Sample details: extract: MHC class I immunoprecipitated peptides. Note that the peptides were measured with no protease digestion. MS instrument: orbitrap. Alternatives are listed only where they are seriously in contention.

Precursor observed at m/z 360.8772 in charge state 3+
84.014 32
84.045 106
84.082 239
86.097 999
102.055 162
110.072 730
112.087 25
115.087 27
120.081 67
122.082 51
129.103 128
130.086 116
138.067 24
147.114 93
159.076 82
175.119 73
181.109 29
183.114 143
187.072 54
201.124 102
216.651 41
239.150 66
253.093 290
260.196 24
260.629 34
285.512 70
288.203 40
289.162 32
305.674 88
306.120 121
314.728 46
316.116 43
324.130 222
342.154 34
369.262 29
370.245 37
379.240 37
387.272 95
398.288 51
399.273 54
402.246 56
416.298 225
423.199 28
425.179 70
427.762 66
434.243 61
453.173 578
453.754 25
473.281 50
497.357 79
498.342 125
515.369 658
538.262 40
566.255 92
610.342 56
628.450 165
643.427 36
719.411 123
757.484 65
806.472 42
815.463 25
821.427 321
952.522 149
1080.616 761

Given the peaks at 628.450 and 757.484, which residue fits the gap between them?
The gap is 129.034, which matches glutamate (E), residue mass 129.043.

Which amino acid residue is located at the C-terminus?
Residue: lysine (K).

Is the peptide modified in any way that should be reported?
No modifications to list.

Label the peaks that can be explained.
147.114  y1
260.196  y2
416.298  y3
515.369  y4
628.450  y5
314.728  y5(2+)
757.484  y6
253.093  b2
324.130  b3
453.173  b4
566.255  b5
821.427  b7
129.103  y1-18
130.086  y1-17
398.288  y3-18
399.273  y3-17
497.357  y4-18
498.342  y4-17
370.245  y6-18(2+)
306.120  b3-18
425.179  a4
538.262  a5
1080.616  parent
159.076  internal DA-28
187.072  internal DA
316.116  internal DAE
369.262  internal IVR
84.045  Imm-E-18
84.082  Imm-K-17
86.097  Imm-L/I
102.055  Imm-E
110.072  Imm-H
112.087  Imm-R-17

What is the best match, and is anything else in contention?
1. HDAEIVRLK (0.99)

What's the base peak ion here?
The annotation at m/z 86.097 is Imm-L/I, which stands for the immonium ion of leucine or isoleucine.